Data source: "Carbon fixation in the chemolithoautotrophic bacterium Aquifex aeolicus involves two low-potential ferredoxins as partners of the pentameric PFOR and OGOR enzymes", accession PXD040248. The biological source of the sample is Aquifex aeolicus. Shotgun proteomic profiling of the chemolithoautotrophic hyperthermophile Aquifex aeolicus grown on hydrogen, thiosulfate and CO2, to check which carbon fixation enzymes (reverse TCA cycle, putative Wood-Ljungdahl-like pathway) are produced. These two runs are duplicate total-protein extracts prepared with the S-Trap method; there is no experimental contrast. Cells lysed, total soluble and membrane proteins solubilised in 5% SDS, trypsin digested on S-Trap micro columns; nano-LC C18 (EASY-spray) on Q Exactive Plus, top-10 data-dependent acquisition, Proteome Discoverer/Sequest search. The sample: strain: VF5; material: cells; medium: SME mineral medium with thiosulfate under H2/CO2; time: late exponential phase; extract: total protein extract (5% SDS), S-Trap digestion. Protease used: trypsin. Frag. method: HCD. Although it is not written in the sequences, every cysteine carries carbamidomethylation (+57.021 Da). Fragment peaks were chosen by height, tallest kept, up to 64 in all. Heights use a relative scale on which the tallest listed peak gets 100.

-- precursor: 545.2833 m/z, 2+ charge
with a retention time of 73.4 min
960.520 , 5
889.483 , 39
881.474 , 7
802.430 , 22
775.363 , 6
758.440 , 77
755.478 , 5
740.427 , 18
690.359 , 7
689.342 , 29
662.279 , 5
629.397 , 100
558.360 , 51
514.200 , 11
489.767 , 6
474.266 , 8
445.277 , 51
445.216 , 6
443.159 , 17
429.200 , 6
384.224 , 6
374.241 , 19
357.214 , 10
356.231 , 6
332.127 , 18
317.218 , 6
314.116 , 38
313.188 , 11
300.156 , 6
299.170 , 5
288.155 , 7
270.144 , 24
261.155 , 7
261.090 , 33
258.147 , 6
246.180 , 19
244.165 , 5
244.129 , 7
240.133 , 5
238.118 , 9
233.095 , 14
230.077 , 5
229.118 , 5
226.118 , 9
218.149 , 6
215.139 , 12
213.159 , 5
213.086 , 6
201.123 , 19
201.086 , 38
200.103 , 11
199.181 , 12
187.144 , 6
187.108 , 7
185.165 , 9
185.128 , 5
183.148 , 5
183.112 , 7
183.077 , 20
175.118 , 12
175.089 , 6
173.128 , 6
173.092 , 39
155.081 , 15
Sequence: EAMEALAQVK, probability 99%
Formula: C46H80N12O16S
Theoretical neutral mass: 1088.5536 Da
Intensity explained: 66%
Bond coverage: 8 of 9
From protein: PspA/IM30 family protein (aq_1345, O67361)
Location: 43-52
Species: Aquifex aeolicus
Neutral mass: 1088.552 Da
Order not fixed by the main ion series: V9-K10
Annotation:
- 173.092: a2
- 183.077: b2-H2O
- 185.128: int AL
- 200.103: int AQ
- 201.086: b2
- 233.095: int ME-CO
- 246.180: y2
- 261.090: int ME
- 299.170: int AQV
- 313.188: int LAQ
- 314.116: b3-H2O
- 332.127: b3
- 356.231: y3-H2O
- 357.214: y3-NH3
- 374.241: y3
- 384.224: int ALAQ
- 443.159: b4-H2O
- 445.277: y4
- 514.200: b5-H2O
- 558.360: y5
- 629.397: y6
- 740.427: y7-H2O
- 758.440: y7
- 889.483: y8
- 960.520: y9